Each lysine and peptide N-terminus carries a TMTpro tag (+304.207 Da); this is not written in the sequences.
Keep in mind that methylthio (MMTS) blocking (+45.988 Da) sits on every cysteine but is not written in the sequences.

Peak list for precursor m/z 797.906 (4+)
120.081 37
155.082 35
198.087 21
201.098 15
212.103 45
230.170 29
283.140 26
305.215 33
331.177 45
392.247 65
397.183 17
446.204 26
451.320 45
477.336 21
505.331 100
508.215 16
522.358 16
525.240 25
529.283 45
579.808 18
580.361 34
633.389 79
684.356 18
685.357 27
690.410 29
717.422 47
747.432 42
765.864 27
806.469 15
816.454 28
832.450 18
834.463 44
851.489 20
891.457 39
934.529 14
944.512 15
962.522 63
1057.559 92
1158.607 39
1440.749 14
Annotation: 451.320 -> y1 +K; 580.361 -> y2 +E; 717.422 -> y3 +H; 832.450 -> y4 +D; 1057.559 -> y6 +PQ; 529.283 -> y6²⁺; 1158.607 -> y7 +T; 579.808 -> y7²⁺; 891.457 -> y13²⁺; 392.247 -> b1 +S; 505.331 -> b2 +I; 633.389 -> b3 +Q; 690.410 -> b4 +G; 747.432 -> b5 +G; 834.463 -> b6 +S; 962.522 -> b7 +Q; 816.454 -> b6-H2O; 944.512 -> b7-H2O; 477.336 -> a2; 806.469 -> a6; 934.529 -> a7; 155.082 -> int(PG); 212.103 -> int(PGG); 283.140 -> int(QPG); 397.183 -> int(PGQN); 446.204 -> int(PGGFS); 525.240 -> int(PGQNQ); 120.081 -> Imm-F; 305.215 -> cleaved tag
Shortlist:
1. SIQGGSQPGGFSPGQNQVTPQDHEK [99%]
Chemical formula: C124[13C]14H216N36[15N]4O46
Calculated mass: 3187.6143 Da
Intensity explained: 82%
Bonds covered: 14 of 24
From protein: Cleavage stimulation factor subunit 2 (CSTF2, P33240)
Residues: 513-537
Species: Homo sapiens
Measured neutral mass: 3187.595 Da

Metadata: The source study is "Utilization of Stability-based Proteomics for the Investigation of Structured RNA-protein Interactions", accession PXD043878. The sample was taken from Homo sapiens. Recorded for this sample: strain: LNCaP; material: nuclear lysate. The digestion used trypsin. Instrument: Orbitrap Exploris 480 (fragmentation by HCD).